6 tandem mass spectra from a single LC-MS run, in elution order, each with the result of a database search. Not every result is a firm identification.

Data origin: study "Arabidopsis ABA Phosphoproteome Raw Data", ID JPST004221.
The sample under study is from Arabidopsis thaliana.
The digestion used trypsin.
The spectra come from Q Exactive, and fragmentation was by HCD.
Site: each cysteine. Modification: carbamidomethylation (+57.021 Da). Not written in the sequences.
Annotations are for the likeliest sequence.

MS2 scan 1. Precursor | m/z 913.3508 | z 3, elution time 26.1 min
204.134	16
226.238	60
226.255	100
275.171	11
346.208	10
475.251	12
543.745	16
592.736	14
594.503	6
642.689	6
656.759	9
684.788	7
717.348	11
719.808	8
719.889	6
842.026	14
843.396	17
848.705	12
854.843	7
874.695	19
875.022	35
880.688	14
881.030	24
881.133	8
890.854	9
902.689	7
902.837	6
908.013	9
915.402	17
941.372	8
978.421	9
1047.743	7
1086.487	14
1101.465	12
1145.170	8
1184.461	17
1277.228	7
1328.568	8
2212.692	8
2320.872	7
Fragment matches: 881.03 = prec-H3PO4+++ 13C | 915.40 = b9 | 843.40 = y11-H3PO4 | 1184.46 = y14 | 543.75 = y14-H3PO4++ | 204.13 = y2 | 1086.49 = y14-H3PO4 | 592.74 = y14++ | 880.69 = prec-H3PO4+++ | 1101.47 = b11 | 475.25 = y5 | 717.35 = y9 | 275.17 = y3 | 346.21 = y4 | 656.76 = y16++ | 941.37 = y11 | 1328.57 = b14-H3PO4
Proposed sequence: GSCGNDKPVGES(ph)SAGAGGEGS(ph)GGGAEAAGK
Reliability: 0.45
Close rivals: GSCGNDKPVGESS(ph)AGAGGEGS(ph)GGGAEAAGK, 0.45
The fragments leave the site open.
Observed mass: 2737.031 Da

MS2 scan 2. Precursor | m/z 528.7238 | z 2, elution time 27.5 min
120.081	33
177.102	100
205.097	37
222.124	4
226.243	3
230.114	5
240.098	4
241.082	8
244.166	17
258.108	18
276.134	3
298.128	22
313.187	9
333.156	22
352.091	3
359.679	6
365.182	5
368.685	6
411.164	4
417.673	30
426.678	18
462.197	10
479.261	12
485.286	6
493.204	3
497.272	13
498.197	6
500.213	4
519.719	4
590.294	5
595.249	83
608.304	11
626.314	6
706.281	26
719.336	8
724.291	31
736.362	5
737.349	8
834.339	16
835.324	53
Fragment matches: 177.10 = a2 | 595.25 = y5 | 835.32 = y7-NH3 | 205.10 = b2 | 120.08 = Imm-F | 724.29 = y6 | 417.67 = y7-H2O++ | 706.28 = y6-H2O | 333.16 = b3 | 298.13 = y5++ | 426.68 = y7++ | 258.11 = int. QE | 244.17 = y2 | 834.34 = y7-H2O | 497.27 = y5-H3PO4 | 462.20 = b4 | 313.19 = y3-H3PO4 | 498.20 = y4 | 626.31 = y6-H3PO4 | 230.11 = int. QE-CO | 240.10 = int. QE-H2O | 500.21 = y8++ | 519.72 = prec-H2O++ | 411.16 = y3 | 276.13 = int. FQ | 352.09 = int. PSS(ph)
Proposed sequence: GFQEPSS(ph)PK
Reliability: 0.99
Formula: C43H66N11O18P
Share of listed intensity explained: 86%
Observed mass: 1055.433 Da

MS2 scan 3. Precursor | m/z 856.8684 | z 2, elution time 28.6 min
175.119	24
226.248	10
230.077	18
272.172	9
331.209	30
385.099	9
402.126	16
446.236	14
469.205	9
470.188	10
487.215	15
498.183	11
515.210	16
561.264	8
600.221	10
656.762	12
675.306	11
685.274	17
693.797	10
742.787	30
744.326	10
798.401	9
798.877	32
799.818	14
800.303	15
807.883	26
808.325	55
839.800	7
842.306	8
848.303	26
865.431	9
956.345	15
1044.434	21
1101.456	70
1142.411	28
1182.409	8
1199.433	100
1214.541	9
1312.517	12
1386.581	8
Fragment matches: 807.88 = prec-H3PO4++ | 175.12 = y1 | 272.17 = y2
Proposed sequence: MKEEDVS(ph)SQNVNPR
Reliability: 0.30
Close rivals: MKEEDVSS(ph)QNVNPR, 0.30
The fragments leave the site open.
Observed mass: 1711.722 Da

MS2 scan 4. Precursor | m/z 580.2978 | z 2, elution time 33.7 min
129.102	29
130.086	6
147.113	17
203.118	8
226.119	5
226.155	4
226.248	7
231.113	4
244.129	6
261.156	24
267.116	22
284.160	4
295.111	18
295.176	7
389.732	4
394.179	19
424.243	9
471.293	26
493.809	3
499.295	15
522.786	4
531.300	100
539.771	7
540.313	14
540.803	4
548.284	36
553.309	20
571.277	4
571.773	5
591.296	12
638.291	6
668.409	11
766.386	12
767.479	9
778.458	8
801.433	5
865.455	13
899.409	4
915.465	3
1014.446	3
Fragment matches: 531.30 = prec-H3PO4++ | 553.31 = y5 | 424.24 = y8-H3PO4++ | 778.46 = y7 | 571.77 = prec-NH3++ | 284.16 = b3-H3PO4 | 389.73 = y7++
Proposed sequence: TLS(ph)PKPPSPR
Reliability: 0.85
Formula: C48H83N14O17P
Share of listed intensity explained: 29%
Observed mass: 1158.581 Da

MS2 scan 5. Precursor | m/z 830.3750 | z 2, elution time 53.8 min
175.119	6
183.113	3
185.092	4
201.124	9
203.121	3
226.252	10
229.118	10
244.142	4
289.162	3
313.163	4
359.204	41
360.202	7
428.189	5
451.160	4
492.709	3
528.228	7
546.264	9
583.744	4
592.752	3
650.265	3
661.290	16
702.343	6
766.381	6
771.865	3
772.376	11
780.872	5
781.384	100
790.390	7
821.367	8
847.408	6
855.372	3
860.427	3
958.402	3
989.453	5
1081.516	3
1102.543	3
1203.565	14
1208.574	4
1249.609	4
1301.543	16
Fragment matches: 781.38 = prec-H3PO4++ | 359.20 = y3 | 1301.54 = b11 | 1203.57 = b11-H3PO4 | 229.12 = int. VE | 201.12 = int. VE-CO | 821.37 = prec-H2O++ | 702.34 = y6 | 175.12 = y1 | 989.45 = y9 | 244.14 = b2 | 185.09 = int. PS | 313.16 = b3-H3PO4 | 1249.61 = y11 | 958.40 = b8 | 860.43 = b8-H3PO4 | 1102.54 = y10
Proposed sequence: RSS(ph)FIATDVEDPSR
Reliability: 0.80
Close rivals: RS(ph)SFIATDVEDPSR, 0.20
The fragments leave the site open.
Observed mass: 1658.735 Da

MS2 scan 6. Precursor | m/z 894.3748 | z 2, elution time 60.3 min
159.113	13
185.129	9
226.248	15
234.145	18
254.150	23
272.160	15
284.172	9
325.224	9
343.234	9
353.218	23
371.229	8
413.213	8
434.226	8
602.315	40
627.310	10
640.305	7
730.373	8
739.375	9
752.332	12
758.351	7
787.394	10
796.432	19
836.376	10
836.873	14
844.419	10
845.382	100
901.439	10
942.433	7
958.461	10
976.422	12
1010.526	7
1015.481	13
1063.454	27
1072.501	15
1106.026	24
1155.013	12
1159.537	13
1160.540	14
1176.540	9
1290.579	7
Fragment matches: 845.38 = prec-H3PO4++ | 1063.45 = y9 | 159.11 = a2 | 976.42 = y8 | 752.33 = y14-H3PO4++ | 627.31 = b7-H3PO4 | 1176.54 = y10 | 284.17 = y2 | 413.21 = y3 | 758.35 = y6 | 1290.58 = y11
Proposed sequence: SVS(ph)SGNLSSMDMVEHK
Reliability: 0.40
Close rivals: SVSS(ph)GNLSSMDMVEHK, 0.35; S(ph)VSSGNLSSMDMVEHK, 0.20
The fragments leave the site open.
Observed mass: 1786.735 Da